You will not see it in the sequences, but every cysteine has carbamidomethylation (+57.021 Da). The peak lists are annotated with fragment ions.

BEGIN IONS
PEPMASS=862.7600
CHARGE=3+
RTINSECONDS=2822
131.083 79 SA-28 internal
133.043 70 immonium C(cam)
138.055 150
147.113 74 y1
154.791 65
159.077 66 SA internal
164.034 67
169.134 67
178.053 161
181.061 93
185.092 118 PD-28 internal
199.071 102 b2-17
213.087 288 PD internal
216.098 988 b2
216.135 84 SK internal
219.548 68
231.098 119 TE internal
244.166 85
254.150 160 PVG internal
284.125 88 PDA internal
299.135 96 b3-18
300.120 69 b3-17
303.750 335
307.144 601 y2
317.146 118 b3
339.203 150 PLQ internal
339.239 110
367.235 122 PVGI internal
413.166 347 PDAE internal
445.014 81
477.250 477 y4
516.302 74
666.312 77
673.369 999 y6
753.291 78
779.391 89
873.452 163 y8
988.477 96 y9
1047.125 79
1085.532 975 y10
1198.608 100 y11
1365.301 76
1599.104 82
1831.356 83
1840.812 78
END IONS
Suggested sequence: SQTESAASKCPLQLPDAEPVGICK
Assignment confidence: fairly confident
Lower-ranked matches: none
Modified residues: only the fixed ones; Calculated mass: 2585.2465 Da; Precursor mass error: +4.5 ppm; Intensity explained: 77%; Species: Equus caballus; Measured neutral mass: 2585.258 Da; Stretches of unproven order: S1-Q2, E4-Q13, A17-E18, P19-V20, G21-I22

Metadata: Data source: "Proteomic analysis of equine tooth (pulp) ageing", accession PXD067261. The sample was sourced from Equus caballus. Cleavage enzyme: trypsin. What were the spectra measured on? Q Exactive HF.